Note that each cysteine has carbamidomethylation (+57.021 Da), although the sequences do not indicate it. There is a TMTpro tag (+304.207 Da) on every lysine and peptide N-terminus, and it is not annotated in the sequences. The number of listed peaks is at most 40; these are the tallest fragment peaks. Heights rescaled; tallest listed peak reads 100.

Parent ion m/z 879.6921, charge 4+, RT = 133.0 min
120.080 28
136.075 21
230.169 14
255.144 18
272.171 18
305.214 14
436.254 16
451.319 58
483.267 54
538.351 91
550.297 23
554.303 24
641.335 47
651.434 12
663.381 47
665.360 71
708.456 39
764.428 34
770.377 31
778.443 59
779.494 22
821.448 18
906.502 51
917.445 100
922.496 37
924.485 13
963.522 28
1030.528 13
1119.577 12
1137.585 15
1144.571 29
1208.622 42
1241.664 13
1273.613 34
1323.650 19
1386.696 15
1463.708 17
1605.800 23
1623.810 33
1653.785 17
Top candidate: MTQLQGTM[Oxidation]GLGNAIEYTIENIFESAPNPR
Estimated probability: 99%
Modifications: oxidation on M8
Theoretical neutral mass: 3514.7397 Da
Precursor mass error: -0.1 ppm
Explained intensity: 57%
Bonds covered: 16 of 28
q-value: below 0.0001
Source protein: Collagen alpha-3(VI) chain (Col6a3, E9PWQ3)
Residues: 2703-2731
Residues the ladder does not order: T2-Q3, T7-A13, I14-T17, P26-N27, P28-R29
Explained peaks: 120.080 = immonium F, 136.075 = immonium Y, 255.144 = y2-17, 272.171 = y2, 305.214 = whole tag, 436.254 = b1, 483.267 = y4, 554.303 = y5, 641.335 = y6, 665.360 = b3, 770.377 = y7, 778.443 = b4, 906.502 = b5, 917.445 = y8, 963.522 = b6, 1030.528 = y9, 1144.571 = y10, 1273.613 = y11, 1386.696 = y12, 1605.800 = b13-18, 1623.810 = b13

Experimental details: Organism: Mus musculus. Peptides were generated by digestion with trypsin. MS used: Orbitrap Fusion Lumos.